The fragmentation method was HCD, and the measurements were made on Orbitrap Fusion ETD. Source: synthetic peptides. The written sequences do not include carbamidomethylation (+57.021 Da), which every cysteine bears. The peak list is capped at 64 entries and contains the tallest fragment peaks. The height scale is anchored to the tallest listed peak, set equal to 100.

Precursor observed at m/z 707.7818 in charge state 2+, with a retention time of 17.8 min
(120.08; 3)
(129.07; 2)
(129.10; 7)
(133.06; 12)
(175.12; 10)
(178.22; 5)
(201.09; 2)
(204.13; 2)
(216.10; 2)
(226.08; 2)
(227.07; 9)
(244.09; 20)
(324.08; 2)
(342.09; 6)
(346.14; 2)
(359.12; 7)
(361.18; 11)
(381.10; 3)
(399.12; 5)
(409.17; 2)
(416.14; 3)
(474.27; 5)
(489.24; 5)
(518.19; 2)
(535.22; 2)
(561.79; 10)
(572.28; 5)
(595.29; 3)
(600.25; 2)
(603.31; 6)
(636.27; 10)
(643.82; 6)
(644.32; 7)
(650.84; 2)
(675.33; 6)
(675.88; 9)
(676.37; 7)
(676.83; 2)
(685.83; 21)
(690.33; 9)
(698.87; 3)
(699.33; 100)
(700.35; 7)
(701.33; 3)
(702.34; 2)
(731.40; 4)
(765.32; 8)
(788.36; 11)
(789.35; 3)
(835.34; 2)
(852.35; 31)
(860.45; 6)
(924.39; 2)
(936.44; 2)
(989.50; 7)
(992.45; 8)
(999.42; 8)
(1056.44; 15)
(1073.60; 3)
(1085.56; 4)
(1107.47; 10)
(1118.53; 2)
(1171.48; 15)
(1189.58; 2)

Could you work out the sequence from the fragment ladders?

Since the precursor at m/z 707.7818 has charge 2+, its neutral mass is 1413.549 Da.

y-ion series, C-terminus onward, starting at 19.018 (water plus a proton):
y1 175.12: +156.10 = R
y ion 361.18: +186.06 = a gap (could be W, or A + D, or E + G, in either order)
y ion 489.24: +128.06 = Q
y ion 636.27: +147.03 = M(+15.99)
y ion 765.32: +129.05 = E
y ion 852.35: +87.03 = S
y ion 999.42: +147.07 = F
y ion 1056.44: +57.02 = G
y ion 1171.48: +115.04 = D
Remainder from the last y ion to MH+: 243.08 = a gap (could be D + Q, or E + N, in either order)

From a start of one proton (1.007), the b ions read from the N-terminal end:
b2 244.09: +243.08 = a gap (could be D + Q, or E + N, or G + W, in either order)
b3 359.12: +115.03 = D
b4 416.14: +57.02 = G

Reading, N- to C-terminus: <gap 243.08>DGFSEM[Oxidation]Q<gap 186.06>R (unresolved stretches are given as masses).

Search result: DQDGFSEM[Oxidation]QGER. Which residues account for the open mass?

DQ weighs 243.086, for the gap of 243.08.
GE weighs 186.064, for the gap of 186.06.
Whole peptide: calculated 1413.547 Da, measured 1413.549.

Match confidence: near certain
Identified fragments:
175.12,y1
361.18,y3
489.24,y4
636.27,y5
765.32,y6
852.35,y7
999.42,y8
1056.44,y9
1171.48,y10
244.09,b2
359.12,b3
416.14,b4
572.28,y5-CH4SO
701.33,y6-CH4SO
788.36,y7-CH4SO
992.45,y9-CH4SO
1107.47,y10-CH4SO
226.08,b2-H2O
227.07,b2-NH3
342.09,b3-NH3
399.12,b4-NH3
216.10,a2
120.08,imm(F)
789.35,y7-CH4SO iso1